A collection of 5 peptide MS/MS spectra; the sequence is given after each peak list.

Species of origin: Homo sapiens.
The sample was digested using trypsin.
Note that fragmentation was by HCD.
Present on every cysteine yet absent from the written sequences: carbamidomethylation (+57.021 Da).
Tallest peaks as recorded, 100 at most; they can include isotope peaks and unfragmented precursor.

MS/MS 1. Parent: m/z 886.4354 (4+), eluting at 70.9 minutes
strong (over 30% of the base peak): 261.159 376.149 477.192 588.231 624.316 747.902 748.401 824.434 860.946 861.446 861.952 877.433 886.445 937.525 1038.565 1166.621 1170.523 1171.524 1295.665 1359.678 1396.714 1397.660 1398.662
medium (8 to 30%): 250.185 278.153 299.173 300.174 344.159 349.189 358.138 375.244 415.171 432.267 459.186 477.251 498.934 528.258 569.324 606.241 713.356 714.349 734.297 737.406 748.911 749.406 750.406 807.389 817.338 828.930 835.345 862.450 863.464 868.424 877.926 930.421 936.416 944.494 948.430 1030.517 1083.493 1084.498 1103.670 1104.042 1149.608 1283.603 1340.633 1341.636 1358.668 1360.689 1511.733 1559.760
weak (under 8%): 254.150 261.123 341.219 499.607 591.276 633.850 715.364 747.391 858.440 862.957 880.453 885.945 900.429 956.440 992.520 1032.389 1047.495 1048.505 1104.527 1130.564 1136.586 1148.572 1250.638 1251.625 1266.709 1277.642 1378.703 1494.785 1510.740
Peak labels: y7 807.389, y8 +E 936.416, y9 +F 1083.493, y10 +S 1170.523, y11 +L 1283.603, y12 +G 1340.633, y13 +G 1397.660, y14 +I 1510.740, y30+++ 1148.572, b20++ 1130.564, y16-NH3++ 877.433, b23-NH3++ 1295.665, b24-H2O++ 1359.678, y9 isotope 1084.498, y10 isotope 1171.524, y12 isotope 1341.636, y13 isotope 1398.662
Shortlist:
1. [+42.0106]-GEEGHDPKEPEQLRKLFIGGLSFETTDDSLR: 90%

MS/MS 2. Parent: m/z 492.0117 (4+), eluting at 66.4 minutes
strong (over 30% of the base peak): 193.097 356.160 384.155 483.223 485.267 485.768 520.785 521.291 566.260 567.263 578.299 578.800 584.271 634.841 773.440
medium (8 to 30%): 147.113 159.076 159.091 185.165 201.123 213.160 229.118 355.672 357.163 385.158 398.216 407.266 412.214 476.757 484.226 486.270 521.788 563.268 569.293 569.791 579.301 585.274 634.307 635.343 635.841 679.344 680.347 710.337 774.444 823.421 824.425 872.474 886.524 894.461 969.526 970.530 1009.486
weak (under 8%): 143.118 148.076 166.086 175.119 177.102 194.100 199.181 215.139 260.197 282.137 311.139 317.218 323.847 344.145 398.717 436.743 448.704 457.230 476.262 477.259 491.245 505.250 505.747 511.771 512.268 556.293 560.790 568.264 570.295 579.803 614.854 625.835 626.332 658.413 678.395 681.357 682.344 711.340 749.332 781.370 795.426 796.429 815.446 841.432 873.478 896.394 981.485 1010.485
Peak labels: y1 +K 147.113, y2 +I 260.197, y3 +F 407.266, y5 +RD 678.395, y6 +H 815.446, y7 +G 872.474, y7++ 436.743, y8 +P 969.526, y8++ 485.267, y8+++ 323.847, y9++ +A 520.785, y10++ +D 578.299, y11++ +I 634.841, b3 +[+43.0058]-YYI 483.223, b4 +T 584.271, y8-H2O++ 476.262, y8-NH3++ 476.757, y11-H2O++ 625.835, b4-H2O 566.260, b5-H2O 679.344, internal ID-CO 201.123, internal IT 215.139, internal ID 229.118, internal PGHRD 563.268, internal PGHRDF 710.337, y8-NH3++ isotope 477.259, b3 isotope 484.226, y8++ isotope 485.768, y8++ 2nd isotope 486.270, y9++ isotope 521.291, y9++ 2nd isotope 521.788, b4-H2O isotope 567.263, b4-H2O 2nd isotope 568.264, y10++ isotope 578.800, y10++ 2nd isotope 579.301, y10++ 3rd isotope 579.803, b4 isotope 585.274, y11-H2O++ isotope 626.332, y11++ isotope 635.343, y11++ 2nd isotope 635.841, b5-H2O isotope 680.347, b5-H2O 2nd isotope 681.357, internal PGHRDF isotope 711.340, y7 isotope 873.478, y8 isotope 970.530
Shortlist:
1. [+43.0058]-YYITIIDAPGHRDFIK: 99%

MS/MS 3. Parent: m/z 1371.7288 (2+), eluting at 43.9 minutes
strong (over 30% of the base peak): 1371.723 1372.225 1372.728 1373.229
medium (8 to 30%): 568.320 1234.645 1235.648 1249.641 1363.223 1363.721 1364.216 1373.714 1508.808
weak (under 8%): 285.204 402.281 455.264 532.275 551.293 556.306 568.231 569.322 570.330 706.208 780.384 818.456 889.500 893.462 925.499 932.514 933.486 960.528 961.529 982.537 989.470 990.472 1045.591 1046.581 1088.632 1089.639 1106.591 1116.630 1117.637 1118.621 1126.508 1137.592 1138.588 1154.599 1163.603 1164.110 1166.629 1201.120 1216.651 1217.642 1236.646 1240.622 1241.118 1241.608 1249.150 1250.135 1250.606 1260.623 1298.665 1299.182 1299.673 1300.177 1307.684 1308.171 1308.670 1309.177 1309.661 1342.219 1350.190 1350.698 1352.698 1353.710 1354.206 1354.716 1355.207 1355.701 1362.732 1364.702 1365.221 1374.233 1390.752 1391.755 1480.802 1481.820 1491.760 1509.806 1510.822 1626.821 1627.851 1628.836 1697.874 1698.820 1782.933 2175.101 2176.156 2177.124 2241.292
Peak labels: y5 532.275, y7 +TF 780.384, y8 +L 893.462, y10 +PF 1137.592, y11 +P 1234.645, y15 1626.821, y16 +A 1697.874, y20 2175.101, b2 +RK 285.204, b5 +PAD 568.320, b7 +LH 818.456, b8 +N 932.514, b9 +L 1045.591, b10 +A 1116.630, b14 1508.808, b17++ +PPF 925.499, b23++ 1249.150, b24++ +V 1298.665, y11-H2O 1216.651, y12-H2O 1353.710, b5-NH3 551.293, b13-NH3 1354.716, b14-NH3 1491.760, b21-NH3++ 1154.599, b23-NH3++ 1240.622, a10 1088.632, prec-H2O++ 1362.732, prec-NH3++ 1363.223, prec++ 1371.723, internal PPFL 455.264, b5 isotope 569.322, b5 2nd isotope 570.330, a10 isotope 1089.639, b10 isotope 1117.637, y10 isotope 1138.588, y11 isotope 1235.648, y11 2nd isotope 1236.646, b23-NH3++ isotope 1241.118, prec-NH3++ isotope 1363.721, prec-NH3++ 2nd isotope 1364.216, prec++ isotope 1372.225, prec++ 2nd isotope 1372.728, prec++ 3rd isotope 1373.229, b14 isotope 1509.806, b14 2nd isotope 1510.822
Shortlist:
1. RKPADLHNLAPGTHPPFLTFNGDVK: 99%

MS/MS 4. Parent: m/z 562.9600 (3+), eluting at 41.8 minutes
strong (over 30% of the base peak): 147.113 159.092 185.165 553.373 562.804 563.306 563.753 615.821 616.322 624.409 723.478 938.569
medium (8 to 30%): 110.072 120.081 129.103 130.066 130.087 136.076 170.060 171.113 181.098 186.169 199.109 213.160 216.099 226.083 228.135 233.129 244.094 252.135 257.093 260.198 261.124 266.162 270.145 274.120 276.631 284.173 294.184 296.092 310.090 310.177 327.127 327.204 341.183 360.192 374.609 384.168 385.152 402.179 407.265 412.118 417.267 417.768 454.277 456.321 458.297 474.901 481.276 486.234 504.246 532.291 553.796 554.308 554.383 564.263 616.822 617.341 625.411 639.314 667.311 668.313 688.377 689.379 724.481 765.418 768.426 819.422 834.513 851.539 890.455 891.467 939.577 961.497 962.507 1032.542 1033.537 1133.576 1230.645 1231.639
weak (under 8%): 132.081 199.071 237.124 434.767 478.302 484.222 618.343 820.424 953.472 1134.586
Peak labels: y1 +K 147.113, y2 +H 284.173, y4 +GL 454.277, y5 +Y 617.341, y6 +A 688.377, y7 +M 819.422, y8 +A 890.455, y9 +A 961.497, y10 +A 1032.542, y11 +T 1133.576, y12 +P 1230.645, y12++ 615.821, b2 +VI 213.160, b3 +N 327.204, y1-H2O 129.103, y1-NH3 130.087, y2-H2O 266.162, b3-NH3 310.177, a2 185.165, internal PTA-H2O 252.135, internal PTA 270.145, internal PTAA 341.183, imm(H) 110.072, imm(Y) 136.076, a2 isotope 186.169, y12++ isotope 616.322, y12++ 2nd isotope 616.822, y5 isotope 618.343, y6 isotope 689.379, y7 isotope 820.424, y9 isotope 962.507, y10 isotope 1033.537, y11 isotope 1134.586, y12 isotope 1231.639
Shortlist:
1. VINEPTAAAMAYGLHK via the M+1 peak: 85%
2. anything else: 15%

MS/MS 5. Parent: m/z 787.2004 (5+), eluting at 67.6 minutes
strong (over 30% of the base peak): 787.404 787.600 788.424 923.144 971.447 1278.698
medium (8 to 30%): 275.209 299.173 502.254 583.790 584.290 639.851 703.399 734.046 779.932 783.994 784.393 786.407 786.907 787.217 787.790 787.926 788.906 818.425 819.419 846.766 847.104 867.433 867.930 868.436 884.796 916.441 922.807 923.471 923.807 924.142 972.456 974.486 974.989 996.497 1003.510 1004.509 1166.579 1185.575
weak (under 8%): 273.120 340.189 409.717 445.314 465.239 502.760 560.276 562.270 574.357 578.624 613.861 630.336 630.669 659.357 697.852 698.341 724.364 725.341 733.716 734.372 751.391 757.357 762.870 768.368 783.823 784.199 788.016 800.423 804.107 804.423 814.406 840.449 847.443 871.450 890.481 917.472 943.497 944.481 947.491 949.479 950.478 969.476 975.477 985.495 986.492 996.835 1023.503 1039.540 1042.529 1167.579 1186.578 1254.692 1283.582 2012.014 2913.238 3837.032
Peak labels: y2 +KK 275.209, y4 +AV 445.314, y5 +E 574.357, y6 +E 703.399, y7 +D 818.425, y7++ 409.717, y9 +GQ 1003.510, y9++ 502.254, y10 +Y 1166.579, y10++ 583.790, y12++ +ID 697.852, y15++ +PLE 867.433, y15+++ 578.624, b3 +TGN 273.120, b13++ 768.368, b16+++ +PKK 630.336, b18+++ +FY 733.716, b21+++ +PLE 846.766, b23+++ +ID 922.807, y7-H2O 800.423, y8-NH3++ 465.239, y9-H2O 985.495, y9-NH3 986.492, internal PLE 340.189, y9++ isotope 502.760, y10++ isotope 584.290, b16+++ isotope 630.669, b18+++ isotope 734.046, b21+++ isotope 847.104, b21+++ 2nd isotope 847.443, y15++ isotope 867.930, y15++ 2nd isotope 868.436, b23+++ isotope 923.144, b23+++ 2nd isotope 923.471, b23+++ 3rd isotope 923.807, y9 isotope 1004.509, y10 isotope 1167.579
Shortlist:
1. TGNAWHSKNFTKYPKKFYPLEIDYGQDEEAVKK: 90%